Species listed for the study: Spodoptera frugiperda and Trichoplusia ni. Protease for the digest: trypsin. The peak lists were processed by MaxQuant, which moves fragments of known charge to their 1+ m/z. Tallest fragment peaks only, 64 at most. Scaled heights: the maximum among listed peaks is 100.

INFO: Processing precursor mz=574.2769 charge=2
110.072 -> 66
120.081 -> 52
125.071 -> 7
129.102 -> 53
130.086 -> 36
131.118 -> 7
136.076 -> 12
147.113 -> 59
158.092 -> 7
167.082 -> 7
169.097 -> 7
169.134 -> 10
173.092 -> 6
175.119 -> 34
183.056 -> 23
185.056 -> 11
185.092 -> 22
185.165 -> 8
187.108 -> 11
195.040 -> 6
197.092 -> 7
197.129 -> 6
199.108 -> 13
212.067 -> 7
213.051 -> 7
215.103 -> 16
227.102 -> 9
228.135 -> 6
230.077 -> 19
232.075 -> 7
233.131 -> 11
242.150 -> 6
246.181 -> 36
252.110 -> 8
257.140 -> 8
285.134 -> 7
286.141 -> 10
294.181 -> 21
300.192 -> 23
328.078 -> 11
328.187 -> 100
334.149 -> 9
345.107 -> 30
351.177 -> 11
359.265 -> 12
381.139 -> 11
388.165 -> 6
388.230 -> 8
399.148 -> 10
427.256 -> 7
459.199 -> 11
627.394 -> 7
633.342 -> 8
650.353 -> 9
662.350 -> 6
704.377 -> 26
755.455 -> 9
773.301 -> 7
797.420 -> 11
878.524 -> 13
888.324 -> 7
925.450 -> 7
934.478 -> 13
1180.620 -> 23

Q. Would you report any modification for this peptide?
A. Yes, list carbamidomethylation on C6.

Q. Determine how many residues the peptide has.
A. The peptide is 10 residues long.

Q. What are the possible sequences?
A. DNDVAC[Carbamidomethyl]NLVK
Confidence in the match: 99%

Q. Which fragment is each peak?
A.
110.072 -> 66 [n/a]
120.081 -> 52 [n/a]
125.071 -> 7 [n/a]
129.102 -> 53 [y1-H2O]
130.086 -> 36 [y1-NH3]
131.118 -> 7 [n/a]
136.076 -> 12 [n/a]
147.113 -> 59 [y1]
158.092 -> 7 [n/a]
167.082 -> 7 [n/a]
169.097 -> 7 [n/a]
169.134 -> 10 [n/a]
173.092 -> 6 [n/a]
175.119 -> 34 [n/a]
183.056 -> 23 [n/a]
185.056 -> 11 [n/a]
185.092 -> 22 [n/a]
185.165 -> 8 [n/a]
187.108 -> 11 [n/a]
195.040 -> 6 [n/a]
197.092 -> 7 [n/a]
197.129 -> 6 [n/a]
199.108 -> 13 [n/a]
212.067 -> 7 [b2-H2O]
213.051 -> 7 [b2-NH3]
215.103 -> 16 [n/a]
227.102 -> 9 [n/a]
228.135 -> 6 [n/a]
230.077 -> 19 [b2]
232.075 -> 7 [n/a]
233.131 -> 11 [n/a]
242.150 -> 6 [n/a]
246.181 -> 36 [y2]
252.110 -> 8 [n/a]
257.140 -> 8 [n/a]
285.134 -> 7 [n/a]
286.141 -> 10 [internal-DVA]
294.181 -> 21 [n/a]
300.192 -> 23 [n/a]
328.078 -> 11 [b3-NH3]
328.187 -> 100 [n/a]
334.149 -> 9 [n/a]
345.107 -> 30 [b3]
351.177 -> 11 [n/a]
359.265 -> 12 [y3]
381.139 -> 11 [n/a]
388.165 -> 6 [internal-C[Carbamidomethyl]NL]
388.230 -> 8 [n/a]
399.148 -> 10 [n/a]
427.256 -> 7 [n/a]
459.199 -> 11 [internal-AC[Carbamidomethyl]NL]
627.394 -> 7 [n/a]
633.342 -> 8 [y5]
650.353 -> 9 [n/a]
662.350 -> 6 [n/a]
704.377 -> 26 [y6]
755.455 -> 9 [n/a]
773.301 -> 7 [n/a]
797.420 -> 11 [n/a]
878.524 -> 13 [n/a]
888.324 -> 7 [n/a]
925.450 -> 7 [n/a]
934.478 -> 13 [n/a]
1180.620 -> 23 [n/a]

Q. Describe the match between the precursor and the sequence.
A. m/z calculated: 574.2742. Resulting error: +4.6 ppm.

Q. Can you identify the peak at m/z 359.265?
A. The peak at m/z 359.265 is the ion y3, which here means the last 3 residues (LVK), charge 1+.